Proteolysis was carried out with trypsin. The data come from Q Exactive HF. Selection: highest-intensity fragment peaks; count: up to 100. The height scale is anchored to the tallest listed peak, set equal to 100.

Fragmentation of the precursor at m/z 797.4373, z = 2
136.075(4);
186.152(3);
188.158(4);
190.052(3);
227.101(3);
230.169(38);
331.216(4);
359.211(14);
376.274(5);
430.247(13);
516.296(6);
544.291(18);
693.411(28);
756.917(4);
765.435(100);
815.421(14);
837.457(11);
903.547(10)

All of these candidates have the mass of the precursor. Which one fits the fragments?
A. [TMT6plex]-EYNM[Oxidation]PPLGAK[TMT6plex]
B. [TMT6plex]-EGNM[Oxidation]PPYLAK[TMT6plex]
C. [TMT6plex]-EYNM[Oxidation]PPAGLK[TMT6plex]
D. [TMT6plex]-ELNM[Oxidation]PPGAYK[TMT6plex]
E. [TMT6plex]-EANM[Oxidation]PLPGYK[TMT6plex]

(E)
Ion matches (b and y): 2 for A, 2 for B, 2 for C, 2 for D and 6 for E.

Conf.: secure, 99%
Ions assigned:
immonium Y 136.075
cleaved tag 230.169
a1 331.216
b1 359.211
y1 376.274
b2 430.247
a3 516.296
b3 544.291
y4 693.411
parent-CH4SO²⁺ 765.435
y6 903.547